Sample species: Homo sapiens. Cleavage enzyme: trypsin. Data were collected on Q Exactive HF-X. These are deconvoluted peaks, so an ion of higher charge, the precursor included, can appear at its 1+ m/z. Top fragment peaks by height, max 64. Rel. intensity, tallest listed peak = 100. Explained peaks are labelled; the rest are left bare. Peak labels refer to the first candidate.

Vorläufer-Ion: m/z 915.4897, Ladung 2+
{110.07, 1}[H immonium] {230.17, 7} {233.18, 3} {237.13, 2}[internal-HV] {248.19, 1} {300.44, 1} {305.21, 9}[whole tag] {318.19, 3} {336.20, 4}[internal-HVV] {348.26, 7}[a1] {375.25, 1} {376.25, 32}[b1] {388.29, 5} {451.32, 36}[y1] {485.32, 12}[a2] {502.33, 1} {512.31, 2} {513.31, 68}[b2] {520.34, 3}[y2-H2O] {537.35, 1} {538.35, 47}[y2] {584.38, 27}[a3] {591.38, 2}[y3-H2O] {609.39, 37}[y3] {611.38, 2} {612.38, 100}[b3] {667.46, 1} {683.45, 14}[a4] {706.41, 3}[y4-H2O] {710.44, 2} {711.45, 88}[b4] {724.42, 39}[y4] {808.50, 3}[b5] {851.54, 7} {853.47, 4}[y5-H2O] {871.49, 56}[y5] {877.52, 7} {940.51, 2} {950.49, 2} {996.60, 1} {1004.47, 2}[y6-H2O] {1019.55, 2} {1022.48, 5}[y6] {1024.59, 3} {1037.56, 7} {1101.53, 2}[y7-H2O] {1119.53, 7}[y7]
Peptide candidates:
#1 [TMTpro]-AHVVPC[Trioxidation]FDASK[TMTpro]	90%
Modified residues: a TMTpro tag on the N-terminus, trioxidation on C6 and a TMTpro tag on K11; Monoisotopic mass: 1828.9639 Da; Intensity explained: 91%; Bonds covered: 10 of 10; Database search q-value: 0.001; Taxon: Homo sapiens; Precursor neutral mass: 1828.965 Da